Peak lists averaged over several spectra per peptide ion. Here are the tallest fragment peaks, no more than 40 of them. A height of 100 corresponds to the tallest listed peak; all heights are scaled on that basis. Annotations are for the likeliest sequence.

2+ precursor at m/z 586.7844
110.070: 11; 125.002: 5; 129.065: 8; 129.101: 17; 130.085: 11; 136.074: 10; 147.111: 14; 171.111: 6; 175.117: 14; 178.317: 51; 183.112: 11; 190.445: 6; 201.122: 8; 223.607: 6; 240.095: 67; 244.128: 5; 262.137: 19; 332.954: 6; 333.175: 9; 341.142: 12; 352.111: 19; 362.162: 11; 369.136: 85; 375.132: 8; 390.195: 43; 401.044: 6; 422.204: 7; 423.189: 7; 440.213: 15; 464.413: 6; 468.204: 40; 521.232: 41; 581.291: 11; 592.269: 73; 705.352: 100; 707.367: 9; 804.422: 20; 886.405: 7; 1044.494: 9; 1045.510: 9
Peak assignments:
| m/z | ion |
|---|---|
| 129.065 | internal-GA |
| 129.101 | y1-H2O+ |
| 130.085 | y1-NH3+ |
| 147.111 | y1+ |
| 240.095 | b2+ |
| 244.128 | y2-H2O+ |
| 262.137 | y2+ |
| 333.175 | y3+ |
| 341.142 | a3+ |
| 352.111 | b3-NH3+ |
| 369.136 | b3+ |
| 375.132 | internal-MGAD |
| 390.195 | y4+ |
| 440.213 | a4+ |
| 468.204 | b4+ |
| 521.232 | y5+ |
| 581.291 | b5+ |
| 592.269 | y6+ |
| 705.352 | y7+ |
| 804.422 | y8+ |
| 1044.494 | y10-NH3+ |
| 1045.510 | y10-NH3+ isotope |
Interpretation: E[-18.0106]QEVLAMGADK
Match confidence: high, 99%
Modified residues: cyclisation to pyroglutamate on E1
Chemical formula: C49H81N13O18S
Protein: Aldehyde reductase Ahr (ahr, P27250)
Location: 205-215
Residues the ladder does not order: E1-Q2

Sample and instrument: Sample from Escherichia coli. These are HCD spectra.